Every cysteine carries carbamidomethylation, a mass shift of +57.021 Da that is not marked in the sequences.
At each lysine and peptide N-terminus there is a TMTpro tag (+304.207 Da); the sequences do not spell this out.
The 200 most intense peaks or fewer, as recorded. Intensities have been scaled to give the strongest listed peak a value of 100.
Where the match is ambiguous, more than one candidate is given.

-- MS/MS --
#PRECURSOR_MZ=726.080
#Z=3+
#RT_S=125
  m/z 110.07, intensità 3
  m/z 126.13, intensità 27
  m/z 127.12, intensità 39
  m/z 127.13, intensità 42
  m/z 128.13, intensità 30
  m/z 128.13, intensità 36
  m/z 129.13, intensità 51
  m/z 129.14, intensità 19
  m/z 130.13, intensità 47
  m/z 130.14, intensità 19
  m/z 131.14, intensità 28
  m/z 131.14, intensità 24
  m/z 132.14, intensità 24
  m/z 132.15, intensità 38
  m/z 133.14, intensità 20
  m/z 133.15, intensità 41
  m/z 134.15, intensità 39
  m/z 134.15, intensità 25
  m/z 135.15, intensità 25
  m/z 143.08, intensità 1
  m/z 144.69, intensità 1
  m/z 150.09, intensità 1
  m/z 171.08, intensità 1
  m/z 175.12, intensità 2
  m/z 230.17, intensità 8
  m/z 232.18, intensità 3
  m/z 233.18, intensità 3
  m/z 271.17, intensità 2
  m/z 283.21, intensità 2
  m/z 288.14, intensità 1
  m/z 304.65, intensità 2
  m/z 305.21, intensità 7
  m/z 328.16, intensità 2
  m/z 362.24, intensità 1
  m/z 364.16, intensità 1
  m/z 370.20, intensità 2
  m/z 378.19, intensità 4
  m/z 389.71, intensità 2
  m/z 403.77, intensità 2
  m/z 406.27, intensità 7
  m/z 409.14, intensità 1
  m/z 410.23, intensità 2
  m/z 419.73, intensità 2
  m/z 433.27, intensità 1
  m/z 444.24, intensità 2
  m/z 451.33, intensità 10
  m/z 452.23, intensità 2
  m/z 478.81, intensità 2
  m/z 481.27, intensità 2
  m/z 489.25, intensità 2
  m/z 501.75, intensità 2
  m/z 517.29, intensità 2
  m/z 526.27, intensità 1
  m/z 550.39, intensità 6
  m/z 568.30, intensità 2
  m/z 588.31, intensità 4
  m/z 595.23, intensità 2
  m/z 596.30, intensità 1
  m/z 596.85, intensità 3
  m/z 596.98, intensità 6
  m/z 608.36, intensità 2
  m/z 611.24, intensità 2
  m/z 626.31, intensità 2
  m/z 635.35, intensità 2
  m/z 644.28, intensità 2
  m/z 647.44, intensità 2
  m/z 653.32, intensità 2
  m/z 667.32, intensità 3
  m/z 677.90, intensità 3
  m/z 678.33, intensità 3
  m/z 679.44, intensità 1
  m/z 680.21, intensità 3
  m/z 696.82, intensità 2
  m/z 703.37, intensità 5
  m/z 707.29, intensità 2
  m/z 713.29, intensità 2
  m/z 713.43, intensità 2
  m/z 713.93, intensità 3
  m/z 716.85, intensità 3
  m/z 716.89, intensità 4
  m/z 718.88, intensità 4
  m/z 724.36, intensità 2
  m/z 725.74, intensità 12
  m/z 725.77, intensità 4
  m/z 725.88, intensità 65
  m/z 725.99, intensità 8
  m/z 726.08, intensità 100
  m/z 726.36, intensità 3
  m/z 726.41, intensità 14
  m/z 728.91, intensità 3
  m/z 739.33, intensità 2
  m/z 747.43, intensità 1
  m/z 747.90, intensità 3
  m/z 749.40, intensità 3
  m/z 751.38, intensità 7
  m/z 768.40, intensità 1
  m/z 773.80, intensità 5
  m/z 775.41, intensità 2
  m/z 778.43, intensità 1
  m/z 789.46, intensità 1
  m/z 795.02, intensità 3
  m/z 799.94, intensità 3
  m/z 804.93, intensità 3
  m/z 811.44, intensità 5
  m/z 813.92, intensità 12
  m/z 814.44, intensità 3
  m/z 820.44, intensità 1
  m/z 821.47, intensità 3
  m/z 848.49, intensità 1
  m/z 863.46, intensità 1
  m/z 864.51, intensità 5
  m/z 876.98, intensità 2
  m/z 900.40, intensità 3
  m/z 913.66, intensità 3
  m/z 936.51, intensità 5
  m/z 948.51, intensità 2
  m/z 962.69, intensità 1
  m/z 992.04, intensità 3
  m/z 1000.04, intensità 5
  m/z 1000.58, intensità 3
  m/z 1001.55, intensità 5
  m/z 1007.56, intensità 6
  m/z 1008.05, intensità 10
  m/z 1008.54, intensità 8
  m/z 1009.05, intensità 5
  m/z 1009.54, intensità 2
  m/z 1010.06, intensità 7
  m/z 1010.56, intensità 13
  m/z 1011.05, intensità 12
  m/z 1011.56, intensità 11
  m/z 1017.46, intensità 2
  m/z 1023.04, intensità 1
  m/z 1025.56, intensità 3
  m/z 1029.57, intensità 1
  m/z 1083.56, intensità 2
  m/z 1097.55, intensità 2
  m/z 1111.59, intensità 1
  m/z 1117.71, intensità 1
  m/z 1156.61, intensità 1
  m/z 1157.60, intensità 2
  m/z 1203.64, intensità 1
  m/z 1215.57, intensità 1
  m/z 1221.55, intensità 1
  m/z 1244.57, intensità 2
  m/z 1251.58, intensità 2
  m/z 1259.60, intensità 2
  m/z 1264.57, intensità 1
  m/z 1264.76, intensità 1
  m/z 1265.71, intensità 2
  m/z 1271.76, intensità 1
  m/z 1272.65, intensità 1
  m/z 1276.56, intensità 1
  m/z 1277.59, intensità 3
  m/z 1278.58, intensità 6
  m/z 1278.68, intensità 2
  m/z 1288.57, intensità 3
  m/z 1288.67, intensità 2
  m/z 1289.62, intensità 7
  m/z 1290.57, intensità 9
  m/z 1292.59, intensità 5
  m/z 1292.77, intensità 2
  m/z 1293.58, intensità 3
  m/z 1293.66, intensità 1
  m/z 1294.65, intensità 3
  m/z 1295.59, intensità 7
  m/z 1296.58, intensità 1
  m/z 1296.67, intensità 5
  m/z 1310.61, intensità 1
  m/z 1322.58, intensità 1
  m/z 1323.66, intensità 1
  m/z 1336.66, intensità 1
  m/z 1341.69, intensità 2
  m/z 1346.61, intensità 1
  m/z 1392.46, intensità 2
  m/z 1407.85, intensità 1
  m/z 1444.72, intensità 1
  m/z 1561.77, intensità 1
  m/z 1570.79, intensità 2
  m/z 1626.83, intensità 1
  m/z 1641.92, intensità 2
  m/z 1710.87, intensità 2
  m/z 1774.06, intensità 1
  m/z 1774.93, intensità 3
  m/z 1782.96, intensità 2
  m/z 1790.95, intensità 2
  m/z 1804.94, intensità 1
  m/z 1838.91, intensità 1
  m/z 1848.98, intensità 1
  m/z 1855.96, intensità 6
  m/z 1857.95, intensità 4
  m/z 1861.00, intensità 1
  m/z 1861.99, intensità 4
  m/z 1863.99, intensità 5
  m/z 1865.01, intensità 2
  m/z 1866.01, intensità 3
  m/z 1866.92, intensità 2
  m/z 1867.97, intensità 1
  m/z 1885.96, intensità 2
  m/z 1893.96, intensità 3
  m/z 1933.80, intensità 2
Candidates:
1. TETDKENAEVK [very high, 98%]
Monoisotopic mass: 2175.2205 Da | Bond coverage: 6 of 10 | Species: Homo sapiens | Residues whose order the peaks leave open: T1-E2, T3-D4, K5-E6, N7-A8
Fragment annotation:
726.08,precursor+++
129.13,reporter ion
130.13,reporter ion
127.13,reporter ion
133.15,reporter ion
127.12,reporter ion
134.15,reporter ion
132.15,reporter ion
128.13,reporter ion
128.13,reporter ion
131.14,reporter ion
126.13,reporter ion
135.15,reporter ion
134.15,reporter ion
132.14,reporter ion
131.14,reporter ion
133.14,reporter ion
130.14,reporter ion
129.14,reporter ion
726.41,precursor+++ 13C
813.92,b9++
451.33,y1
305.21,tag ion
751.38,b4
550.39,y2
864.51,y5
821.47,y9++
749.40,b8++
713.93,y7++ 13C
804.93,b9-H2O++
876.98,y10-H2O++
713.43,y7++
608.36,a3
1641.92,y9
517.29,b2-H2O
1626.83,b9
1407.85,y7-H2O
863.46,b10++

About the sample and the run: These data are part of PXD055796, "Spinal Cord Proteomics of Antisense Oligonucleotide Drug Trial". The sample derives from Homo sapiens. The sample: run type: fraction series; material: spinal cord tissue; extract: high-pH reversed-phase peptide fraction; fraction: 60. Proteolysis was carried out with trypsin. Recorded with HCD fragmentation (instrument: Orbitrap Astral).